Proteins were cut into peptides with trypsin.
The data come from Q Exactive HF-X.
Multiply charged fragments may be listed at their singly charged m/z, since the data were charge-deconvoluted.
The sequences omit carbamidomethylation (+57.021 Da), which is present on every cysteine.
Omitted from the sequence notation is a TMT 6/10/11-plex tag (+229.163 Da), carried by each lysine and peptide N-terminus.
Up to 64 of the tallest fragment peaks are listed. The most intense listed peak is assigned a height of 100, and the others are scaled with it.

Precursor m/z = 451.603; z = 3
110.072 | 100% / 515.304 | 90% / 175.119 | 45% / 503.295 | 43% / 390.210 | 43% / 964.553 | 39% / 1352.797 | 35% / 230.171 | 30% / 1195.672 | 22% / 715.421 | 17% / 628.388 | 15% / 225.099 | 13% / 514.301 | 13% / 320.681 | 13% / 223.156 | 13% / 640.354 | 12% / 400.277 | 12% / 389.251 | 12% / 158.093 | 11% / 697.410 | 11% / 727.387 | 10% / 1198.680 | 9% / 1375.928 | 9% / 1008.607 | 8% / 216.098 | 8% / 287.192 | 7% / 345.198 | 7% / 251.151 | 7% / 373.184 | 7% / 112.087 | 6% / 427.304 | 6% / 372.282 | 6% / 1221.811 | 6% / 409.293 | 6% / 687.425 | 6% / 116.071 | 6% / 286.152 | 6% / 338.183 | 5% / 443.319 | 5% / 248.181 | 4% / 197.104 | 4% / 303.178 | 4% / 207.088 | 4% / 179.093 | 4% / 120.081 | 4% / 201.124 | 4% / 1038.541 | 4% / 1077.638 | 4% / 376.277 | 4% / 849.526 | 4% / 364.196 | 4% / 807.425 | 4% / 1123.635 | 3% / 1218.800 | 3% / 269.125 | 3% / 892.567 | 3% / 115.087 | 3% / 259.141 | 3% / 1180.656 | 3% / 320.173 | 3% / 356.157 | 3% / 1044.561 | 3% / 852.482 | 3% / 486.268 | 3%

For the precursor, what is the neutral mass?
Using (m/z − 1.00728) × 3, the mass is 1351.787 Da.

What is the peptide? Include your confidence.
DFKDITR
How sure: fairly confident, 95%

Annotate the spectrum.
imm. R-17 at 112.087, imm. F at 120.081, y1-17 at 158.093, y1 at 175.119, whole tag at 230.171, y2-17 at 259.141, b1 at 345.198, y3 at 389.251, y4-18 at 486.268, b3 at 849.526, b4 at 964.553, y6 at 1008.607, b5 at 1077.638, precursor at 1352.797

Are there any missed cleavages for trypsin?
Missed cleavages: 1; C-terminal to K3.